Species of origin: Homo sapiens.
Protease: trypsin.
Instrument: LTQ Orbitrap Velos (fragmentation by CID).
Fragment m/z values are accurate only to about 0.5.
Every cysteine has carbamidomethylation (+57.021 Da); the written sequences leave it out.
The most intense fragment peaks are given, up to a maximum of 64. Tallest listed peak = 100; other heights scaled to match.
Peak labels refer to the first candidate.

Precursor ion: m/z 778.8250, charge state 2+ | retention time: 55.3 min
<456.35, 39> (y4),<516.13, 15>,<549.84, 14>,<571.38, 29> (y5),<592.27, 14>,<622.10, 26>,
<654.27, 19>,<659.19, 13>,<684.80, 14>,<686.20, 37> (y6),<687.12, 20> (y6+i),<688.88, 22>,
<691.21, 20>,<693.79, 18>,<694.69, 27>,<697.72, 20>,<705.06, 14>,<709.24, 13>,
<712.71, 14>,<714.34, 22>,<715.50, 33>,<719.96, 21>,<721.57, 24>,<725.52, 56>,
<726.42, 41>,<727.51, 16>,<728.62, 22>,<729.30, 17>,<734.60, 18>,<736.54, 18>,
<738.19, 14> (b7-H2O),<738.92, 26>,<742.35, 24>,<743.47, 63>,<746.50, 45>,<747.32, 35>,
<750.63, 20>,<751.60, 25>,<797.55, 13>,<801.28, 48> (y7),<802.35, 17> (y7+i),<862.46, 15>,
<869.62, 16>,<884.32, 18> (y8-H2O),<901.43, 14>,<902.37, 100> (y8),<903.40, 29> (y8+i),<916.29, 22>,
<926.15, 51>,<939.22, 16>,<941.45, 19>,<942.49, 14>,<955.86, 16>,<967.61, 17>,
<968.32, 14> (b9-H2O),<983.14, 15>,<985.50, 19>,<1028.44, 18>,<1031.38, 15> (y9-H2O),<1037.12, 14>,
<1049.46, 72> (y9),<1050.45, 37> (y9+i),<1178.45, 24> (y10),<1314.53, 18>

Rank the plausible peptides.
1. GSSFEM(ox)TDDDSAIR(+10), 99%

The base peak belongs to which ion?
That peak, m/z 902.37, is y8: the last 8 residues (TDDDSAIR), charge 1+.

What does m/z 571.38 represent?
m/z 571.38, ion y5, the last 5 residues (DSAIR), charge 1+.

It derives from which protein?
ATP-dependent RNA helicase DHX30 (DHX30, Q7L2E3), residues 224 to 237.

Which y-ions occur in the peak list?
y4, y5, y6, y7, y8, y9 and y10.